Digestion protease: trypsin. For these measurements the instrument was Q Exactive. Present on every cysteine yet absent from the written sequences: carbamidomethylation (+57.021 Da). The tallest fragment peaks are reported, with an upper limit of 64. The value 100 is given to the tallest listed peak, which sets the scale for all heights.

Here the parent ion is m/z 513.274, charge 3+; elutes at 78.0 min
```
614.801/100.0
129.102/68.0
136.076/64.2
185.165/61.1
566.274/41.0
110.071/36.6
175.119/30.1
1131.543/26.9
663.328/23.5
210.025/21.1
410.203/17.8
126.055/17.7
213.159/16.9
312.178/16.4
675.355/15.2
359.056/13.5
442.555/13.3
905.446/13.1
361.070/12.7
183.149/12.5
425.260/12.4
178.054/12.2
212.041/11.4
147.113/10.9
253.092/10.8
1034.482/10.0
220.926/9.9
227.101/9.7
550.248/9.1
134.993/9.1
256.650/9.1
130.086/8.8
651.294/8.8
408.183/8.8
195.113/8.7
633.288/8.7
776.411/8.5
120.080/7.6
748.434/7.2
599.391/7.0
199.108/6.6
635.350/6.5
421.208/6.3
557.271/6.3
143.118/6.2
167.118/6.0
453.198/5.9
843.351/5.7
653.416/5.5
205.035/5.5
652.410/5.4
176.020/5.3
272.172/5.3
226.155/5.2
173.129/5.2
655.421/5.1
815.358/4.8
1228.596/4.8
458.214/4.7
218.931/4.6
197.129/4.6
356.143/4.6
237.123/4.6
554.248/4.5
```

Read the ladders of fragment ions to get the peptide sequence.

The precursor's neutral mass is 1536.800 Da, given m/z 513.274 and charge 3+.

Here is the y series, read from the C-terminus and starting from water plus a proton (19.018):
y1 175.119: +156.101 = R
y2 312.178: +137.059 = H
y3 425.260: +113.082 = L/I
y5 675.355: +250.095 = perhaps S + Y (order unknown)
y6 776.411: +101.056 = T
y7 905.446: +129.035 = E
y8 1034.482: +129.036 = E
y9 1131.543: +97.061 = P
y10 1228.596: +97.053 = P
From: last y ion; to: whole peptide (MH+); difference: 309.21 = unidentified residues

Putting the steps together: [309.21 Da]PPEET[250.095 Da]LHR. This is not a full sequence. L is written for L/I.

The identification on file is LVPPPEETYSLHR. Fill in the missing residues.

LVP weighs 309.205, for the gap of 309.21.
YS weighs 250.095, for the gap of 250.095.
The whole peptide comes to 1536.794 Da, against 1536.800 measured.

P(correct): 0.99
Assigned peaks:
  175.119 y1
  312.178 y2
  425.260 y3
  256.650 y4++
  675.355 y5
  776.411 y6
  905.446 y7
  1034.482 y8
  1131.543 y9
  566.274 y9++
  1228.596 y10
  614.801 y10++
  410.203 y10+++
  663.328 y11++
  442.555 y11+++
  213.159 b2
  557.271 y9-H2O++
  185.165 a2
  167.118 internal-PP-CO
  195.113 internal-PP
  197.129 internal-VP
  199.108 internal-PE-CO
  227.101 internal-PE
  356.143 internal-PEE
  421.208 internal-PPPE
  453.198 internal-PPEE
  550.248 internal-PPPEE
  554.248 internal-PPEET
  651.294 internal-PPPEET
  110.071 imm H
  136.076 imm Y